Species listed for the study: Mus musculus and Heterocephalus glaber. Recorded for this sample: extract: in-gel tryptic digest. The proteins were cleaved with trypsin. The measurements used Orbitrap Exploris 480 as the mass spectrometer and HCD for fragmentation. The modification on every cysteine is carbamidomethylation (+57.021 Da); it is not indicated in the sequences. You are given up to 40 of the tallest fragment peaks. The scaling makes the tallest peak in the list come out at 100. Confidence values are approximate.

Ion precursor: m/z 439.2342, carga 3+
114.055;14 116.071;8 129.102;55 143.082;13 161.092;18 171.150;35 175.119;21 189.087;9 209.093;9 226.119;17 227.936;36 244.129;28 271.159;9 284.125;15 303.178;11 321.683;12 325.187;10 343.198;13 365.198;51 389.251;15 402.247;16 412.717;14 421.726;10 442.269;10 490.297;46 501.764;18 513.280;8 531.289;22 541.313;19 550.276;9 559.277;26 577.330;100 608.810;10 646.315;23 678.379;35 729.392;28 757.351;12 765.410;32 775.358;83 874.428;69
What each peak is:
175.12 y1 +R
303.18 y2 +Q
402.25 y3 +V
531.29 y4 +E
646.32 y5 +D
775.36 y6 +E
874.43 y7 +V
501.76 y8^2 +K
559.28 y9^2 +D
608.81 y10^2 +V
442.27 b4
513.28 y4-H2O
757.35 y6-H2O
550.28 y9-H2O^2
171.15 a2
343.20 VDK internal
Putative peptide: VVDKVEDEVQR (0.99)
Modifications: none | Molecular formula: C55H94N16O21 | Cleavages seen: 10 of 10 | Measured neutral mass: 1314.681 Da | Residues the ladder does not order: none